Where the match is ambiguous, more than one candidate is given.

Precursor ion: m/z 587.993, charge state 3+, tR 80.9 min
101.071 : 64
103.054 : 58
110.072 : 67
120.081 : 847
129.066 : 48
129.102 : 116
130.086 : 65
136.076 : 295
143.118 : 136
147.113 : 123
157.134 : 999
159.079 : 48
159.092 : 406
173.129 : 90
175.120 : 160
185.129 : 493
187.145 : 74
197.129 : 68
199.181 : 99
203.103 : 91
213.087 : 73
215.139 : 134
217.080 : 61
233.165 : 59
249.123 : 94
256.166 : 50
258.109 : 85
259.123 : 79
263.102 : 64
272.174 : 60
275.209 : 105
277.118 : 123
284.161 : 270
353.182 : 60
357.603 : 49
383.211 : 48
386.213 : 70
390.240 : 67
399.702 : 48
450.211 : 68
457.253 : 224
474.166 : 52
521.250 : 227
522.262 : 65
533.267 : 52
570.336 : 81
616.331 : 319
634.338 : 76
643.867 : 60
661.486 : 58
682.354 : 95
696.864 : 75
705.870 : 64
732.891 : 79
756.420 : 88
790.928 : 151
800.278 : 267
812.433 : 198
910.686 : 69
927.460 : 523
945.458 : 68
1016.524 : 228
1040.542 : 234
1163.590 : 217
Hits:
  ALITSIFGELTPEN(+0.98)KK	confident, 98%
PTMs: deamidation on N14
Calculated mass: 1760.9560 Da
Backbone bonds with an ion: 9 of 15
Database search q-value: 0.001
Residues the ladder does not order: A1-L2, S5-I6, G8-T11, P12-E13
Fragment annotation: imm(F) (120.081) | y1-H2O (129.102) | y1-NH3 (130.086) | y1 (147.113) | a2 (157.134) | b2 (185.129) | y2 (275.209) | y3 (390.240) | y5 (616.331) | y12²⁺ (682.354) | y13²⁺ (732.891) | y9 (1016.524) | y10 (1163.590)

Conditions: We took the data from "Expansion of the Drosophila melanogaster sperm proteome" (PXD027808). The specimen is from Drosophila melanogaster. Recorded for this sample: strain: w1118; material: sperm from seminal vesicles; time: 7 days old; medium: cornmeal medium. Digest: trypsin. Instrument: Q Exactive.